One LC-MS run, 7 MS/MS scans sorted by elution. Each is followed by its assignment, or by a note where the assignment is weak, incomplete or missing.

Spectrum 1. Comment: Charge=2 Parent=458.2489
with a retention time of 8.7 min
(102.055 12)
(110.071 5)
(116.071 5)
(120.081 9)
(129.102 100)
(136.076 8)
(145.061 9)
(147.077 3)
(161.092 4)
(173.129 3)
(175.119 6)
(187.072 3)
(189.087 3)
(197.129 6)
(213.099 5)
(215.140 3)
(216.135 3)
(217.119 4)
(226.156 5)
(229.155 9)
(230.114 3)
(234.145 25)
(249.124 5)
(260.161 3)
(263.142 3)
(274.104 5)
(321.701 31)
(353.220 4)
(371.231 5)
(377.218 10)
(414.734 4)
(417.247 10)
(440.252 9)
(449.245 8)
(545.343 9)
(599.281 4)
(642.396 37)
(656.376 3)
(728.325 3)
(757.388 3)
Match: SGEPKLER
Confidence in the match: confident, 99%
Lower-ranked matches: -
Protein: Low-density lipoprotein receptor-related protein 2 (LRP2, P98164)
Organism: Homo sapiens
Cleavage: one end was not made by the enzyme
Peak annotations:
| m/z | ion |
|---|---|
| 102.055 | E immonium |
| 145.061 | b(2) |
| 175.119 | y(1) |
| 274.104 | b(3) |
| 321.701 | y(5)++ |
| 353.220 | int(KLE-H2O) |
| 371.231 | int(KLE) |
| 377.218 | y(6)-H2O++ |
| 414.734 | y(7)++ |
| 417.247 | y(3) |
| 449.245 | parent-H2O++ |
| 545.343 | y(4) |
| 642.396 | y(5) |

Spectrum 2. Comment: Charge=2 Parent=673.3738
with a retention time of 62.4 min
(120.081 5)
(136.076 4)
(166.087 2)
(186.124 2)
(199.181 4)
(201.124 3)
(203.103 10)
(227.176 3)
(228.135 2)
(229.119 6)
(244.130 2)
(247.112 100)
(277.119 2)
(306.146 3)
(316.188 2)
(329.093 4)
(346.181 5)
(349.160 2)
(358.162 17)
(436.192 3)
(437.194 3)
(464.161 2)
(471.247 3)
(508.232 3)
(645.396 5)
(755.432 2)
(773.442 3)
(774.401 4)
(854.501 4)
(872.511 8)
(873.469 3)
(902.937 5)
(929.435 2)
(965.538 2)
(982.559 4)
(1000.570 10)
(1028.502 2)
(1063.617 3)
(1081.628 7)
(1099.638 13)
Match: LIDKTTTVQVPM
Confidence in the match: probable, 90%
Lower-ranked matches: -
Protein: Thyroxine-binding globulin (SERPINA7, P05543)
Organism: Homo sapiens
Cleavage: one end was not made by the enzyme
Peak annotations:
| m/z | ion |
|---|---|
| 199.181 | a(2) |
| 201.124 | int(TV) |
| 203.103 | int(TT) |
| 227.176 | b(2) |
| 228.135 | int(VQ) |
| 229.119 | int(ID) |
| 244.130 | int(DK) |
| 247.112 | y(2) |
| 346.181 | y(3) |
| 755.432 | b(7)-H2O |
| 773.442 | b(7) |
| 854.501 | b(8)-H2O |
| 872.511 | b(8) |
| 982.559 | b(9)-H2O |
| 1000.570 | b(9) |
| 1081.628 | b(10)-H2O |
| 1099.638 | b(10) |

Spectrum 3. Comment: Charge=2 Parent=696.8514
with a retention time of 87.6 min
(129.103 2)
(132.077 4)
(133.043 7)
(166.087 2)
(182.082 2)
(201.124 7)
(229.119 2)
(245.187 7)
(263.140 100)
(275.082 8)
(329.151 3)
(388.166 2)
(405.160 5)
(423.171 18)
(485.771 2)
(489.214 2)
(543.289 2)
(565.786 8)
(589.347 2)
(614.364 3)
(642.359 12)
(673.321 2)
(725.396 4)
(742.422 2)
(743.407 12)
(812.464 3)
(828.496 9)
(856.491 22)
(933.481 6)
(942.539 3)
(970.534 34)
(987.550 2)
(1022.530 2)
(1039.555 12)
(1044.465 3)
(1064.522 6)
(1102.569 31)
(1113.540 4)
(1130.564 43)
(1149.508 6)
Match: DLGRTVTINC[Carbamidomethyl]PF
Confidence in the match: confident, 99%
Lower-ranked matches: -
Protein: Polymeric immunoglobulin receptor (PIGR, P01833)
Organism: Homo sapiens
Cleavage: one end was not made by the enzyme
Peak annotations:
| m/z | ion |
|---|---|
| 133.043 | C(cam) immonium |
| 166.087 | y(1) |
| 201.124 | a(2) |
| 229.119 | b(2) |
| 263.140 | y(2) |
| 275.082 | int(NC[Carbamidomethyl]) |
| 388.166 | int(INC[Carbamidomethyl]) |
| 405.160 | y(3)-H2O |
| 423.171 | y(3) |
| 485.771 | b(9)++ |
| 489.214 | int(TINC[Carbamidomethyl]) |
| 543.289 | b(5) |
| 565.786 | b(10)++ |
| 614.364 | a(6) |
| 642.359 | b(6) |
| 725.396 | b(7)-H2O |
| 743.407 | b(7) |
| 828.496 | a(8) |
| 856.491 | b(8) |
| 942.539 | a(9) |
| 970.534 | b(9) |
| 1102.569 | a(10) |
| 1113.540 | b(10)-NH3 |
| 1130.564 | b(10) |

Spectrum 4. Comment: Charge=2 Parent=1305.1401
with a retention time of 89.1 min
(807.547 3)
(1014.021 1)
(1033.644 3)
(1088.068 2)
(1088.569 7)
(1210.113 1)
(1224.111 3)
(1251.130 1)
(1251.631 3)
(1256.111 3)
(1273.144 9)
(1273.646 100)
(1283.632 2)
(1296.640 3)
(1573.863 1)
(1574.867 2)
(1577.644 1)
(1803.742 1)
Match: TM[Oxidation]ADRGEC[Carbamidomethyl]VPGEQEPEPILIPRV
Confidence in the match: possible, 60%
Lower-ranked matches: -
Peak annotations:
| m/z | ion |
|---|---|
| 807.547 | y(7) |
| 1033.644 | y(9) |
| 1088.068 | y(19)++ |
| 1273.144 | parent-CH4SO++ |
| 1296.640 | parent-NH3++ |
| 1573.863 | y(14) |
| 1574.867 | y(14) M+1 |

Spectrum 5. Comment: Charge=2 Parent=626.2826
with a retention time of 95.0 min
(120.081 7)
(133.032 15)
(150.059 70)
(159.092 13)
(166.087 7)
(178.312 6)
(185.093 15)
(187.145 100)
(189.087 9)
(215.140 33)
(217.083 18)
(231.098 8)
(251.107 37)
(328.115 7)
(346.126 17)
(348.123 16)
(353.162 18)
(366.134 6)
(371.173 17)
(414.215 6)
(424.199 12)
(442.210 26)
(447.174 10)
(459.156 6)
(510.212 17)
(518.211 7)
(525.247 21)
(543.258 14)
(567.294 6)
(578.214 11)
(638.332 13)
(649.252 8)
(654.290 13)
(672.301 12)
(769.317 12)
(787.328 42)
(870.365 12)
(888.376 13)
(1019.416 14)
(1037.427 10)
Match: TLPSWATEDTM
Confidence in the match: probable, 90%
Lower-ranked matches: -
Protein: Prostatic acid phosphatase (ACP3, P15309)
Organism: Homo sapiens
Cleavage: one end was not made by the enzyme
Peak annotations:
| m/z | ion |
|---|---|
| 150.059 | y(1) |
| 159.092 | W immonium |
| 185.093 | int(PS) |
| 187.145 | a(2) |
| 189.087 | int(DT-CO) |
| 215.140 | b(2) |
| 217.083 | int(DT) |
| 231.098 | int(TE) |
| 251.107 | y(2) |
| 328.115 | int(TED-H2O) |
| 346.126 | int(TED) |
| 348.123 | y(3)-H2O |
| 353.162 | int(PSW-H2O) |
| 366.134 | y(3) |
| 371.173 | int(PSW) |
| 442.210 | int(PSWA) |
| 447.174 | int(TEDT) |
| 543.258 | int(PSWAT) |
| 567.294 | b(5)-H2O |
| 578.214 | y(5)-H2O |
| 638.332 | b(6)-H2O |
| 649.252 | y(6)-H2O |
| 672.301 | int(PSWATE) |
| 1019.416 | y(9)-H2O |
| 1037.427 | y(9) |

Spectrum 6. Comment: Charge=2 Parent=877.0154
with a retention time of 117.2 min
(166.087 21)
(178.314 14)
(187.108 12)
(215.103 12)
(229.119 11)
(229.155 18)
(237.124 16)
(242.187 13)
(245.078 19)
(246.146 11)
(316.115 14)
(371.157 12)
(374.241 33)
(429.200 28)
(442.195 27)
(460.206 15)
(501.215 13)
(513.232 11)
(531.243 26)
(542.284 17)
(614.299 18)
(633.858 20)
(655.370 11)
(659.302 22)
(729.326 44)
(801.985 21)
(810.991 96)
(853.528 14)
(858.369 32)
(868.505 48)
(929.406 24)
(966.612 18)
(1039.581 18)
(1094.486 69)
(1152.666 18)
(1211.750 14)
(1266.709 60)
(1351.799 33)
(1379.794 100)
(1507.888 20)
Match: LADEIIIRDLNIKIN
Confidence in the match: confident, 99%
Lower-ranked matches: -
Protein: Uromodulin (UMOD, P07911)
Organism: Homo sapiens
Cleavage: one end was not made by the enzyme
Peak annotations:
| m/z | ion |
|---|---|
| 229.119 | y(2)-NH3 |
| 242.187 | int(IK) |
| 245.078 | int(DE) |
| 246.146 | y(2) |
| 316.115 | int(ADE) |
| 374.241 | y(3) |
| 429.200 | b(4) |
| 542.284 | b(5) |
| 633.858 | b(11)++ |
| 655.370 | b(6) |
| 801.985 | b(14)-H2O++ |
| 810.991 | b(14)++ |
| 868.505 | parent-NH3++ |
| 1039.581 | b(9) |
| 1152.666 | b(10) |
| 1211.750 | y(10) |
| 1266.709 | b(11) |
| 1351.799 | a(12) |
| 1379.794 | b(12) |
| 1507.888 | b(13) |

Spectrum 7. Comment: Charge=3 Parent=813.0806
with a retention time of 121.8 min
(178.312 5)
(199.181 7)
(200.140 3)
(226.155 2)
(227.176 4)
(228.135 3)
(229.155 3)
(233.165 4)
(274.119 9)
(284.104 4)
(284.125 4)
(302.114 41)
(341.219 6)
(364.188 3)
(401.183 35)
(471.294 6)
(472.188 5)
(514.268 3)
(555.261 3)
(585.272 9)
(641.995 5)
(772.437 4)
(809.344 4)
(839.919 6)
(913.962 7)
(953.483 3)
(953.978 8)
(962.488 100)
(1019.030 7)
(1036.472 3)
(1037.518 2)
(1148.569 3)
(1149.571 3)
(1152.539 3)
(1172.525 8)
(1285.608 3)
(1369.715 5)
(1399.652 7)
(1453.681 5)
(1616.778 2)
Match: DWVIPPISC[Carbamidomethyl]PENEKGPFPKNL
Confidence in the match: probable, 90%
Lower-ranked matches: -
Protein: Cadherin-1 (CDH1, P12830)
Organism: Homo sapiens
Cleavage: one end was not made by the enzyme
Peak annotations:
| m/z | ion |
|---|---|
| 226.155 | int(PK) |
| 228.135 | y(2)-H2O |
| 274.119 | a(2) |
| 284.104 | b(2)-H2O |
| 302.114 | b(2) |
| 401.183 | b(3) |
| 471.294 | y(4) |
| 514.268 | b(4) |
| 555.261 | int(PPISC[Carbamidomethyl]) |
| 772.437 | y(7) |
| 913.962 | y(16)++ |
| 953.483 | y(17)-H2O++ |
| 953.978 | y(17)-NH3++ |
| 962.488 | y(17)++ |
| 1019.030 | y(18)++ |
| 1369.715 | y(12) |
| 1616.778 | y(14) |

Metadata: The sample originates from Homo sapiens. Sample details: method: Orbitrap Fusion Lumos, chymotrypsin digest, EThcD. Proteolysis: chymotrypsin. Peptides were fragmented with HCD.